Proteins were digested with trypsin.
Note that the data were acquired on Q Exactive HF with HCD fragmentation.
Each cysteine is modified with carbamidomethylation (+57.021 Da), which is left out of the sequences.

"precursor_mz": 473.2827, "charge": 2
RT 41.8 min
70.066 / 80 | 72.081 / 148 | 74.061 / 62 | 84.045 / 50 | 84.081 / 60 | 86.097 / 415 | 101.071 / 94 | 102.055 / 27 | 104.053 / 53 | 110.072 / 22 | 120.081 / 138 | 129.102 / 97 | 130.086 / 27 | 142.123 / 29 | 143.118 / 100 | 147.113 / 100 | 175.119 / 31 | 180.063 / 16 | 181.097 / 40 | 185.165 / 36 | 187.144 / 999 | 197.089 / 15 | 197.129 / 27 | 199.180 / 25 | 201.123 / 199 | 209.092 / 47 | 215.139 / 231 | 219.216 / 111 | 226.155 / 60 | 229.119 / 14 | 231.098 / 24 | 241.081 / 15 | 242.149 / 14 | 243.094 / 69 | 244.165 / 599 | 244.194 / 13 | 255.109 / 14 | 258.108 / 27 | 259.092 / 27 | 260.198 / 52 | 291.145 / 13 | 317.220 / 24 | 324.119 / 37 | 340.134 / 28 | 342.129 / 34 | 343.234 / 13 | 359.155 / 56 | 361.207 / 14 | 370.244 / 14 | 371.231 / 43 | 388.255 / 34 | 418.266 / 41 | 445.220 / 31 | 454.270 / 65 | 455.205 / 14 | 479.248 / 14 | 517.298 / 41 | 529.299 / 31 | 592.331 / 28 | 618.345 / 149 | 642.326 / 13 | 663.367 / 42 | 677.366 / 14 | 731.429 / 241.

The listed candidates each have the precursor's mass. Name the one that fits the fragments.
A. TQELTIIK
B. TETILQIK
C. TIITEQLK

Answer C: TIITEQLK.

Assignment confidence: 99%
Matched peaks: 74.061 a1; 84.045 immonium E-18; 84.081 immonium K-17; 86.097 immonium L/I; 101.071 immonium Q; 102.055 immonium E; 129.102 y1-18; 130.086 y1-17; 147.113 y1; 187.144 a2; 197.129 b2-18; 215.139 b2; 231.098 int TE; 242.149 int QL; 258.108 int EQ; 260.198 y2; 359.155 int TEQ; 370.244 y3-18; 371.231 y3-17; 388.255 y3; 517.298 y4; 618.345 y5; 731.429 y6